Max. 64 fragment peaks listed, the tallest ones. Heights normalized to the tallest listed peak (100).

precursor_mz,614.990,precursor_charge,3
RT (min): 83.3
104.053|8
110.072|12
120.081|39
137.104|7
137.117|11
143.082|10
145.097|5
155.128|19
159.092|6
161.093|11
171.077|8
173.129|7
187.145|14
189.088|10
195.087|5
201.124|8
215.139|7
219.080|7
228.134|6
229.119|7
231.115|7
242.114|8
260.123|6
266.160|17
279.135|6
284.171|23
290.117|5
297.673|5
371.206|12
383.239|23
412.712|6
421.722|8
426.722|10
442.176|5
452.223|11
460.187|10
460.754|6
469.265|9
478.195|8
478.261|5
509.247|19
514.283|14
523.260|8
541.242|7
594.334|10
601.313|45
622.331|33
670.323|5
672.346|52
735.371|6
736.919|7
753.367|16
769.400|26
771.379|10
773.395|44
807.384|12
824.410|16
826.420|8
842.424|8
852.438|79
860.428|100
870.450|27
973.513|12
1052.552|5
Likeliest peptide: VNTHGIFTISTASMVEK(+8.01) - 0.99
Mods: a heavy SILAC label on K17
Chemical formula: C74[13C]6H131N19[15N]2O26S
Theoretical neutral mass: 1841.9437 Da
Explained intensity: 78%
Stretches of unproven order: V1-H4
Fragment ions:
* 104.053 = immonium M
* 110.072 = immonium H
* 120.081 = immonium F
* 137.117 = y1-H2O
* 155.128 = y1
* 161.093 = internal-ST-CO
* 171.077 = internal-ST-H2O
* 173.129 = internal-IS-CO
* 187.145 = internal-TI-CO
* 189.088 = internal-ST
* 195.087 = internal-HG
* 201.124 = internal-IS
* 215.139 = internal-TI
* 219.080 = internal-SM
* 229.119 = internal-VE
* 231.115 = internal-MV
* 242.114 = internal-STA-H2O
* 260.123 = internal-STA
* 266.160 = y2-H2O
* 284.171 = y2
* 290.117 = internal-ASM
* 383.239 = y3
* 426.722 = b8-H2O(2+)
* 452.223 = b4
* 509.247 = b5
* 514.283 = y4
* 594.334 = a6
* 601.313 = y5
* 622.331 = b6
* 672.346 = y6
* 769.400 = b7
* 773.395 = y7
* 842.424 = y8-H2O
* 852.438 = b8-H2O
* 860.428 = y8
* 870.450 = b8
* 973.513 = y9
* 1052.552 = b10-H2O

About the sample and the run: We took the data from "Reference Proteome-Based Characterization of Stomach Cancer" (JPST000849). The specimen is from Homo sapiens. Sample conditions: strain: SNU-1; material: cells; health: stomach cancer; fraction: fraction 7. Proteolytic enzyme: trypsin. How were the spectra acquired? On Q Exactive, using HCD.